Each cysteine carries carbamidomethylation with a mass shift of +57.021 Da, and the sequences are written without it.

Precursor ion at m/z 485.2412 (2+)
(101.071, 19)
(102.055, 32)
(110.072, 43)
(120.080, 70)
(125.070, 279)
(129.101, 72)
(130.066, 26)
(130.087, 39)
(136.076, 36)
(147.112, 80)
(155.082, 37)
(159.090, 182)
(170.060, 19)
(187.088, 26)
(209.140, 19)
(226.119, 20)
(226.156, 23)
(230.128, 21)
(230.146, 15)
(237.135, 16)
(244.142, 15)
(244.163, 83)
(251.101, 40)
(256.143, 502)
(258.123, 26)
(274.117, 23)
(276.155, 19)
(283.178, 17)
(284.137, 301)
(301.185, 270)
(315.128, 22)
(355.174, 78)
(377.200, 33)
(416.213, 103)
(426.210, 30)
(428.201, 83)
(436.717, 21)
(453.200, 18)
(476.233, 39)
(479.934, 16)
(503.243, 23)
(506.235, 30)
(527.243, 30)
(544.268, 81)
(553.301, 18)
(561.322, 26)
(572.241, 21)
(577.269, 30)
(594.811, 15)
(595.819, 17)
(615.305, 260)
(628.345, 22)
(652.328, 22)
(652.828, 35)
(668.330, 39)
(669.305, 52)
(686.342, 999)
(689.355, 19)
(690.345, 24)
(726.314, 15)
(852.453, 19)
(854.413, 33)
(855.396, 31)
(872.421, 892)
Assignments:
147.112 → y1
244.163 → y2
301.185 → y3
416.213 → y4
544.268 → y5
615.305 → y6
686.342 → y7
872.421 → y8
436.717 → y8 2+
284.137 → b2
355.174 → b3
426.210 → b4
726.314 → b7
129.101 → y1-H2O
130.087 → y1-NH3
527.243 → y5-NH3
668.330 → y7-H2O
854.413 → y8-H2O
855.396 → y8-NH3
428.201 → y8-NH3 2+
256.143 → a2
476.233 → prec-H2O 2+
155.082 → int. GP
230.128 → int. WA-CO
258.123 → int. WA
315.128 → int. AQD
101.071 → imm. Q
159.090 → imm. W
Peptide: PWAAQDGPK [high, 99%]
Precursor error: -3.8 ppm
Matched intensity: 79%
Source protein: Leucine-rich repeat-containing protein 25 (LRRC25, Q8N386)
Residues: 204-212
Protein's organism: Homo sapiens
Order not shown by the fragments: none

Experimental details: Sample: Homo sapiens. Digestion protease: trypsin. Acquired with HCD fragmentation.